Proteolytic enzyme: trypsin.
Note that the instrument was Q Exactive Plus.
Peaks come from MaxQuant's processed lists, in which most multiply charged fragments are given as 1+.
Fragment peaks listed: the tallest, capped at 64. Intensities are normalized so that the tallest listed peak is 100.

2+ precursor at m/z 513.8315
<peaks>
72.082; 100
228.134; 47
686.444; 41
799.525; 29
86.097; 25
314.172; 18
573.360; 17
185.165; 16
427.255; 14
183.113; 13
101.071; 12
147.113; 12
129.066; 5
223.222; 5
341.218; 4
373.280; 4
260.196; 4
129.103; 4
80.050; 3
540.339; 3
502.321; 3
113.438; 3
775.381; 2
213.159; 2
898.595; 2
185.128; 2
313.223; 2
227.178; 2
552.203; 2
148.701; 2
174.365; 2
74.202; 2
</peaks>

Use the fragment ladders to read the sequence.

At charge 2+, a precursor m/z of 513.8315 gives a neutral mass of 1025.648 Da.

y series (read from the C-terminus; start 19.018, water plus a proton):
y1 147.113: +128.095 = K
y2 260.196: +113.083 = L/I
y3 373.280: +113.084 = L/I
y4 502.321: +129.041 = E
y5 573.360: +71.039 = A
y6 686.444: +113.084 = L/I
y7 799.525: +113.081 = L/I
y8 898.595: +99.070 = V
Beyond the last y ion, up to the whole peptide (MH+): 128.06 = a mass that would fit Q, or A + G

With a proton (1.007) as the starting point, the b ladder from the N-terminus reads:
b? 129.066: +128.059 = a mass that would fit Q, or A + G
b? 228.134: +99.068 = V
b? 341.218: +113.084 = L/I

The steps fix [128.059]VLLAELLK, where a mass stands for residues that they leave open. I and L are not distinguished.

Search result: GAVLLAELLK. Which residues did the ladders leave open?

GA accounts for the 128.059 gap (calc. 128.059).
The peptide's calculated mass is 1025.648 Da.

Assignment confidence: 99%
Fragment annotation: 72.082 is Imm-V, 86.097 is Imm-L/I, 101.071 is a2, 129.066 is b2, 129.103 is y1-H2O, 147.113 is y1, 185.128 is int(LA), 185.165 is int(VL-CO), 213.159 is int(VL), 228.134 is b3, 260.196 is y2, 313.223 is a4, 314.172 is int(LAE), 341.218 is b4, 373.280 is y3, 427.255 is int(LLAE), 502.321 is y4, 573.360 is y5, 686.444 is y6, 799.525 is y7, 898.595 is y8